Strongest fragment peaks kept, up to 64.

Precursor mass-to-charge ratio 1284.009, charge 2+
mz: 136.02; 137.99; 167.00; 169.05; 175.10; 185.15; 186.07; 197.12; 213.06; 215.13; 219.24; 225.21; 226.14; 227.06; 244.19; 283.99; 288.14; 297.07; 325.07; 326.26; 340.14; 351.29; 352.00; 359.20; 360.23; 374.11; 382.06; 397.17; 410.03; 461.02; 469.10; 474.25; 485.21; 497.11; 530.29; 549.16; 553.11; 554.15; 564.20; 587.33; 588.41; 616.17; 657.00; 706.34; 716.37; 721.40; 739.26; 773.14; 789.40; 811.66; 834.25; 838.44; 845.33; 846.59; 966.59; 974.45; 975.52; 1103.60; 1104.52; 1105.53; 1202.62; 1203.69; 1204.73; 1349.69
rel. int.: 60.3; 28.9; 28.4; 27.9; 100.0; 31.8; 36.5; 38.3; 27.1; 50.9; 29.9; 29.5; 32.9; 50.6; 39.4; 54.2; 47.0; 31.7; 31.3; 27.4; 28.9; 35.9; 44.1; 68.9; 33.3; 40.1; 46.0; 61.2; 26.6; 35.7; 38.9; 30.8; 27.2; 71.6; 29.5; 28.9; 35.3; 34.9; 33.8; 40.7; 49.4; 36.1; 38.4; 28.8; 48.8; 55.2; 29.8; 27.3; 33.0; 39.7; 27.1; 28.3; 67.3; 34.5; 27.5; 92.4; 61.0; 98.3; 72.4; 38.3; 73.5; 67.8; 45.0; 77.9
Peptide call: not identified
Neutral mass: 2566.003 Da

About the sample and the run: This one is from Mus musculus. MS instrument: Orbitrap Fusion Lumos. Expect fragment mass errors of up to 0.5 m/z.